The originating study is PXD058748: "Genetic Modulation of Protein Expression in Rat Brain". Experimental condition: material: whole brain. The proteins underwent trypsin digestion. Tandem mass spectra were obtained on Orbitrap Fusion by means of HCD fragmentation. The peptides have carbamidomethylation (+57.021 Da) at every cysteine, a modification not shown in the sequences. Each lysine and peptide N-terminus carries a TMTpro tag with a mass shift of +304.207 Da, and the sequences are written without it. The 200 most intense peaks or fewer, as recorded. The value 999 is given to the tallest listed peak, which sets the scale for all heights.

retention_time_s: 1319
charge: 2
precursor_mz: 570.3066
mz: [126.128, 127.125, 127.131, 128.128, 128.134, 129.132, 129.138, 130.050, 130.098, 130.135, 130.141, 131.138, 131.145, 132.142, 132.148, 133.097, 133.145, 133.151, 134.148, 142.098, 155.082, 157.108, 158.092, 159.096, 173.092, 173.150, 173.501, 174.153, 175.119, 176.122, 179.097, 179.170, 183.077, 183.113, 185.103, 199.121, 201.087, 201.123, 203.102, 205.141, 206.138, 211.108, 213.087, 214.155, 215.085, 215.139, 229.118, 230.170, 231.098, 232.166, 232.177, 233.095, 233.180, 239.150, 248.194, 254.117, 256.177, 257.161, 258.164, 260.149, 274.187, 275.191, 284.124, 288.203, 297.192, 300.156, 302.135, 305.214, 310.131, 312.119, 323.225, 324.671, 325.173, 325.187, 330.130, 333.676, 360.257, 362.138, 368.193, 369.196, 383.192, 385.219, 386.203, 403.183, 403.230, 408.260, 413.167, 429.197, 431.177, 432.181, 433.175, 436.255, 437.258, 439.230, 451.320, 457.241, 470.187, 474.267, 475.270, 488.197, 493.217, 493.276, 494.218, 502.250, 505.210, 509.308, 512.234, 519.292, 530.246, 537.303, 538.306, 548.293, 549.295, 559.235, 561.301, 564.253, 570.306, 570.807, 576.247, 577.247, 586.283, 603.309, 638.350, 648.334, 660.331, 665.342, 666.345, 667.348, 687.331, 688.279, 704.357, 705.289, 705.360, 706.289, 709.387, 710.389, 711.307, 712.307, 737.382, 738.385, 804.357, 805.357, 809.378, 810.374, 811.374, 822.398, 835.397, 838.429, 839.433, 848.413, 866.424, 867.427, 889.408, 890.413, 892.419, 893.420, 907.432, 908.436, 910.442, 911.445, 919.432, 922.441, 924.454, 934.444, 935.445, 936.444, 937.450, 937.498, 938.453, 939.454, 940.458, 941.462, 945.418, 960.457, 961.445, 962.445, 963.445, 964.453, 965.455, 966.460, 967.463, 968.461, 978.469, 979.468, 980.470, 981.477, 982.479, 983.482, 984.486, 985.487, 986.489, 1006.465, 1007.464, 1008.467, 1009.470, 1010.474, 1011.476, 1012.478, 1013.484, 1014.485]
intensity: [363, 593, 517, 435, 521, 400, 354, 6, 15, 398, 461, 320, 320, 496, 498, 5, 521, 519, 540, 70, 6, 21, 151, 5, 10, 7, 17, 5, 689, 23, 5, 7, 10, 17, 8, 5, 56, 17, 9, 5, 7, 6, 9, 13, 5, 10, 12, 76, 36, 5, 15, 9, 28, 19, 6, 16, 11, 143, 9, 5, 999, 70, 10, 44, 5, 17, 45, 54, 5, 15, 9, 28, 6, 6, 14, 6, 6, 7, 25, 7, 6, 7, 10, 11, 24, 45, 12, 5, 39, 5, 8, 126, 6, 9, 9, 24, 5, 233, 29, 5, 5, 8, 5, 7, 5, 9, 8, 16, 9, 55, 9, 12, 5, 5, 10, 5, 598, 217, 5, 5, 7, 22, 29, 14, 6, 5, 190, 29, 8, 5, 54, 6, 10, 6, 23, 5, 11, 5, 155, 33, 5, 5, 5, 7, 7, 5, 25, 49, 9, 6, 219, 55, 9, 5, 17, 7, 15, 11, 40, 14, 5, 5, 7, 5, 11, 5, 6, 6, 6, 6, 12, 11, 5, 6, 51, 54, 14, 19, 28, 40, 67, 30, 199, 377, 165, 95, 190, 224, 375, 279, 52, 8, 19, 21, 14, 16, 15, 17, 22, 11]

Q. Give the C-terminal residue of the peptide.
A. R, that is, arginine.

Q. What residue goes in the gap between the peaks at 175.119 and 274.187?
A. The difference is 99.068, which corresponds to valine (V), residue mass 99.068.

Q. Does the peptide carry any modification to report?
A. No.

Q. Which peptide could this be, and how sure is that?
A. MTEAEVR
Probability correct: 99%

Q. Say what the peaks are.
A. 175.119 y1, 274.187 y2, 403.230 y3, 474.267 y4, 603.309 y5, 704.357 y6, 436.255 b1, 537.303 b2, 666.345 b3, 737.382 b4, 866.424 b5, 157.108 y1-H2O, 158.092 y1-NH3, 256.177 y2-H2O, 257.161 y2-NH3, 385.219 y3-H2O, 386.203 y3-NH3, 457.241 y4-NH3, 586.283 y5-NH3, 687.331 y6-NH3, 519.292 b2-H2O, 648.334 b3-H2O, 848.413 b5-H2O, 408.260 a1, 509.308 a2, 638.350 a3, 709.387 a4, 838.429 a5, 561.301 precursor-H2O++, 570.306 precursor++, 173.092 EA-CO internal, 183.077 EA-H2O internal, 201.087 EA internal, 201.123 EV-CO internal, 203.102 TE-CO internal, 211.108 EV-H2O internal, 213.087 TE-H2O internal, 229.118 EV internal, 231.098 TE internal, 284.124 TEA-H2O internal, 300.156 AEV internal, 302.135 TEA internal, 312.119 EAE-H2O internal, 330.130 EAE internal, 429.197 EAEV internal, 431.177 TEAE internal, 305.214 intact tag, 126.128 reporter ion, 127.125 reporter ion, 127.131 reporter ion, 128.128 reporter ion, 128.134 reporter ion, 129.132 reporter ion, 129.138 reporter ion, 130.135 reporter ion, 130.141 reporter ion, 131.138 reporter ion, 131.145 reporter ion, 132.142 reporter ion, 132.148 reporter ion, 133.145 reporter ion, 133.151 reporter ion, 134.148 reporter ion, 159.096 y1-NH3 isotope, 176.122 y1 isotope, 258.164 y2-NH3 isotope, 275.191 y2 isotope, 432.181 TEAE internal isotope, 437.258 b1 isotope, 475.270 y4 isotope, 538.306 b2 isotope, 570.807 precursor++ isotope, 667.348 b3 isotope, 705.360 y6 isotope, 710.389 a4 isotope, 738.385 b4 isotope, 839.433 a5 isotope, 867.427 b5 isotope